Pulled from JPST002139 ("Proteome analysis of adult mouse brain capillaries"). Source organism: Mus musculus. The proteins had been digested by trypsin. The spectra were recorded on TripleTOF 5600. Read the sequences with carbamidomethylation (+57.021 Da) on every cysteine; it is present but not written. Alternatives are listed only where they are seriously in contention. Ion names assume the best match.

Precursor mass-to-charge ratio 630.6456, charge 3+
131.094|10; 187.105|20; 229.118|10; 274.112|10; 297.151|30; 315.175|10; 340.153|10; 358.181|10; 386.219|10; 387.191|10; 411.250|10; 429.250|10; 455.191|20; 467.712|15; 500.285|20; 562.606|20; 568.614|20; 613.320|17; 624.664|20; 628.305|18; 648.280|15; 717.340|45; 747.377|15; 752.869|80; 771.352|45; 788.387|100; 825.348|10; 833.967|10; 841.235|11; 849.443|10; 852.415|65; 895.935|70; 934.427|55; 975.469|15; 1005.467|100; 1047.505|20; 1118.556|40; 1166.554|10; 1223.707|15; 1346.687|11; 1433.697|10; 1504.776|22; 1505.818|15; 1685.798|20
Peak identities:
411.250 y3
771.352 y6
934.427 y7
467.712 y7^2
1005.467 y8
1118.556 y9
1433.697 y12
717.340 y12^2
752.869 y13^2
788.387 y14^2
852.415 y15^2
568.614 y15^3
895.935 y16^2
187.105 b2
1685.798 y15-18
297.151 b3-18
229.118 internal DL
387.191 internal ASDL
First choice: VSQAASDLLAYCEAHVR
Probability: 0.99
Not ruled out: nothing close
Elemental formula: C80H128N24O27S
Mass error: +2.5 ppm
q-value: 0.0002
Protein match: Guanine nucleotide-binding protein G(I)/G(S)/G(O) subunit gamma-4 (Gng4, P50153)
Measured neutral mass: 1888.915 Da
Residues the ladder does not order: S6-L8, C12-A14, H15-R17